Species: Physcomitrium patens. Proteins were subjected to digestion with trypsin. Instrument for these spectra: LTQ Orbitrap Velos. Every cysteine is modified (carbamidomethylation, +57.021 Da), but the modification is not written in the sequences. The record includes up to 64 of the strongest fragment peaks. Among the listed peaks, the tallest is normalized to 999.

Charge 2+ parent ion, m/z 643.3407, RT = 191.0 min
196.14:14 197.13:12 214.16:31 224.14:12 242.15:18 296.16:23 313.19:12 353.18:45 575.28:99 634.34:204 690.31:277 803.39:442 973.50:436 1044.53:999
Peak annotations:
- y5+, 575.28
- y6+, 690.31
- y7+, 803.39
- y9+, 973.50
- y10+, 1044.53
- b2+, 242.15
- b3+, 313.19
- b2-H2O+, 224.14
- b3-NH3+, 296.16
- b4-NH3+, 353.18
- a2+, 214.16
- p-H2O++, 634.34
Proposed peptides:
#1 QLAGLLDEAEAR | fairly high, 90%
Modified residues: none; Elemental formula: C54H92N16O20; Share of listed intensity explained: 99%; Bonds covered: 5 of 11; Precursor neutral mass: 1284.667 Da; Order taken from the database: Q1-L2, G4-L5, E8-R12